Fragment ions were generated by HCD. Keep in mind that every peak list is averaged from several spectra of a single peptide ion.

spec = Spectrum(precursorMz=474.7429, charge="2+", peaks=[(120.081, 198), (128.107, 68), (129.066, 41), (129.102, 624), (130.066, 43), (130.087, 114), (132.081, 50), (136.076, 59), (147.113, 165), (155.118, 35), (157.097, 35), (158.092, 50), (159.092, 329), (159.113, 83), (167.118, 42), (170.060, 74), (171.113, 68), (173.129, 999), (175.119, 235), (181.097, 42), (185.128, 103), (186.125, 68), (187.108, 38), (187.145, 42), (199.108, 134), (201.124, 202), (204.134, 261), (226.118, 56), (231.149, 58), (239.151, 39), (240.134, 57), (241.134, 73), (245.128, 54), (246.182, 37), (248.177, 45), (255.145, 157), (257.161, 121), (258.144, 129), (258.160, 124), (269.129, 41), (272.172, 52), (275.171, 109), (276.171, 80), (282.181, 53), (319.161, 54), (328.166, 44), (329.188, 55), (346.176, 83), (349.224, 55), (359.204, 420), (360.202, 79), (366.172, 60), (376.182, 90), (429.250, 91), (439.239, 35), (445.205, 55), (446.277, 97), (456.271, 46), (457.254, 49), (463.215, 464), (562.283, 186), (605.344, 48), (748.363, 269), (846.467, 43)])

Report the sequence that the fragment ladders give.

Converting the precursor at m/z 474.7429 (2+) to neutral mass gives 947.471 Da.

Here is the y series, read from the C-terminus and starting from water plus a proton (19.018):
y1 147.113: +128.095 = K
y2 204.134: +57.021 = G
y3 319.161: +115.027 = D
y4 376.182: +57.021 = G
y5 463.215: +87.033 = S
y6 562.283: +99.068 = V
y7 748.363: +186.080 = W
The whole peptide (MH+) lies 200.12 above the last y ion, matching a gap that fits L/I + S, or T + V (order open)

Putting the steps together: <200.12>WVSGDGK. This is not a full sequence.

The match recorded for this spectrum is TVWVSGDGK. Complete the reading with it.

200.12 Da is TV, whose residues add up to 200.116.
Whole peptide: calculated 947.471 Da, measured 947.471.

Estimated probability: 0.99
Ions assigned: a2+ 173.129, y1-H2O+ 129.102, y5+ 463.215, a3+ 359.204, imm(W) 159.092, y7+ 748.363, y2+ 204.134, b2+ 201.124, y6+ 562.283, y1+ 147.113, y1-NH3+ 130.087, y4+ 376.182, a3+ 13C 360.202, y2-H2O+ 186.125, y7-NH3++ 366.172, y5-H2O+ 445.205, y3+ 319.161, y2-NH3+ 187.108